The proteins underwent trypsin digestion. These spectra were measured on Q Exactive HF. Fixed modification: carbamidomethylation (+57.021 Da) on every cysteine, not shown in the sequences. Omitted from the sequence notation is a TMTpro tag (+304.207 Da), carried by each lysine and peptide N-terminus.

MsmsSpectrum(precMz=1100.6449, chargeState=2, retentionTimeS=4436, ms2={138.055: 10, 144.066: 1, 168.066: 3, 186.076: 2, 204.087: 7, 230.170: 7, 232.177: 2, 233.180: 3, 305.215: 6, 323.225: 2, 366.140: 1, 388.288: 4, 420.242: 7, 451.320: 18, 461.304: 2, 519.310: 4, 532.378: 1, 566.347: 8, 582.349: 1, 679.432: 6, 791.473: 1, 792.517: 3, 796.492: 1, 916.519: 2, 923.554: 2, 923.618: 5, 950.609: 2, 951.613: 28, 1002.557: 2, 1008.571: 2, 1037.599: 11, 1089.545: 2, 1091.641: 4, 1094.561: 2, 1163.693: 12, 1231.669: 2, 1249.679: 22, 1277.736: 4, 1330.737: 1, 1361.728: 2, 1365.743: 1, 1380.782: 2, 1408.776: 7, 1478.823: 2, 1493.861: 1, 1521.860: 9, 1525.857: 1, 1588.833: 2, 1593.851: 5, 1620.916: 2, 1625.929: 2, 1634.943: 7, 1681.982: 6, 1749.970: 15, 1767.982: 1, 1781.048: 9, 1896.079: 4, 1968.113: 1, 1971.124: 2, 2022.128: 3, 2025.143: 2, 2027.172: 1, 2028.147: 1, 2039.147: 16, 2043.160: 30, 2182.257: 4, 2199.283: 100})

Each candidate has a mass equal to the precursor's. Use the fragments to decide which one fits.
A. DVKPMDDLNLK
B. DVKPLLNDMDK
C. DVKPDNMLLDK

C: DVKPDNMLLDK. b and y ions matched in the spectrum: 8 for A, 10 for B and 19 for C.

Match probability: 99%
Identified fragments:
951.613: b3
1249.679: y8
451.320: y1
1749.970: b10
1163.693: b5
1037.599: y6
1521.860: b8
1781.048: y10
566.347: y2
420.242: b1
1408.776: b7
1634.943: b9
679.432: y3
305.215: cleaved tag
1681.982: y9
923.618: a3
519.310: b2
1091.641: precursor-H2O^2
1277.736: b6
792.517: y4
1231.669: y8-H2O
1380.782: a7
923.554: y5
582.349: b5^2
1493.861: a8
532.378: int(VK)